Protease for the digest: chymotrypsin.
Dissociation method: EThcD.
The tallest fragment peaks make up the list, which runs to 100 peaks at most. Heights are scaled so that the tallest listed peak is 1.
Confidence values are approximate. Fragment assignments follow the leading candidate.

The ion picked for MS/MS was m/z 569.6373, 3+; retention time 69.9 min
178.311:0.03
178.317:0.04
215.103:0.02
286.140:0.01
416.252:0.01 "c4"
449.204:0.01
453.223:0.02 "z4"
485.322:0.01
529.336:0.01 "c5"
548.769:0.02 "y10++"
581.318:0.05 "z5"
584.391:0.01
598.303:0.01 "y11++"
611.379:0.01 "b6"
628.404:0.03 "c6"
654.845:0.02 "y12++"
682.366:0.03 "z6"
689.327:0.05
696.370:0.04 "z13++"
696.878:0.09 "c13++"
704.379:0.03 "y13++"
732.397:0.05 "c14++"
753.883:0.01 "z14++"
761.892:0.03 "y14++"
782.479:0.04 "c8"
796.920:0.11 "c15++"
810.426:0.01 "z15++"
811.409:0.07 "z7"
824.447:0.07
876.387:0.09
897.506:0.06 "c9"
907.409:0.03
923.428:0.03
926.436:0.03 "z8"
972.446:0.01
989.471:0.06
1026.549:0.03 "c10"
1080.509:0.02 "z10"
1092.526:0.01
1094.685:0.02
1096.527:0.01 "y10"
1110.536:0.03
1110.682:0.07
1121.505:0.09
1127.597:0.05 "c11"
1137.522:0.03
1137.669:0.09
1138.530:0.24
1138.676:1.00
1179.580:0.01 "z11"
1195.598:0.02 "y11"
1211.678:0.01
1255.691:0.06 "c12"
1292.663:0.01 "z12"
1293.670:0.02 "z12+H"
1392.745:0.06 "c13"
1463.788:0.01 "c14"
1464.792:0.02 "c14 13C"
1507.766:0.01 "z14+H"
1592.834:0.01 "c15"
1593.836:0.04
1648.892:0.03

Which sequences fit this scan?
ALDVIVGPDETKHAEL
Match probability: 99%

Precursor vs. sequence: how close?
Computed m/z 569.6368, giving +0.8 ppm error.

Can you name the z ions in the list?
z4, z5, z6, z7, z8, z10, z11, z12, z13, z14 and z15.